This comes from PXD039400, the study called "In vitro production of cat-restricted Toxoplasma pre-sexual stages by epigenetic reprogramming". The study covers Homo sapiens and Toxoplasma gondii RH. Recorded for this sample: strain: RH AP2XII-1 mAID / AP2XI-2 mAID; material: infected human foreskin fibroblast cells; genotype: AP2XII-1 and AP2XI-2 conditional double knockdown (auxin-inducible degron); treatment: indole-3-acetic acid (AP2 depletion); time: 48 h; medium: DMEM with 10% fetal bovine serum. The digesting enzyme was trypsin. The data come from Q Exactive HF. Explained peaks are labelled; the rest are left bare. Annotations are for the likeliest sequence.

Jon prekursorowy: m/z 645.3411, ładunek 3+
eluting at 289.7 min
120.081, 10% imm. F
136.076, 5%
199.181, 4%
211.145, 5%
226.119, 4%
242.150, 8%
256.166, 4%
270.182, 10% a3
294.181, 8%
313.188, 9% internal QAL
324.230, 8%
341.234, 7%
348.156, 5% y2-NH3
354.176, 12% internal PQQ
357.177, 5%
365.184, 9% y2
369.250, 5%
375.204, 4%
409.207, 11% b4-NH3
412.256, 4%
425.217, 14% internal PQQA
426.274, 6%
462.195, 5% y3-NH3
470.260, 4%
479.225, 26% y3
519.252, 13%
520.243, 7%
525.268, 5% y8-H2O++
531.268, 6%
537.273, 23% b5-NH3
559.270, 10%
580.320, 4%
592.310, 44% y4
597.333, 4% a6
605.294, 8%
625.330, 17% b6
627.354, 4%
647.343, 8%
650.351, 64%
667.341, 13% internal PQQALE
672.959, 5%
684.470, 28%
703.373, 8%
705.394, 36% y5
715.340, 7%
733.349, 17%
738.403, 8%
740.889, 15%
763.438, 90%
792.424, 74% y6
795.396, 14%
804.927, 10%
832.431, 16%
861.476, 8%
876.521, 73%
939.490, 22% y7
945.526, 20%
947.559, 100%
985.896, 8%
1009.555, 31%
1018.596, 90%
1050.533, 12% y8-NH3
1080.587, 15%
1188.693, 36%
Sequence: LSPQQALEQFSLLNW(diox)K - fairly high
PTMs: dioxidation on W15
Matched intensity: 31%
Bond coverage: 7 of 15
Order taken from the database: L1-A6, L7-Q9, W15-K16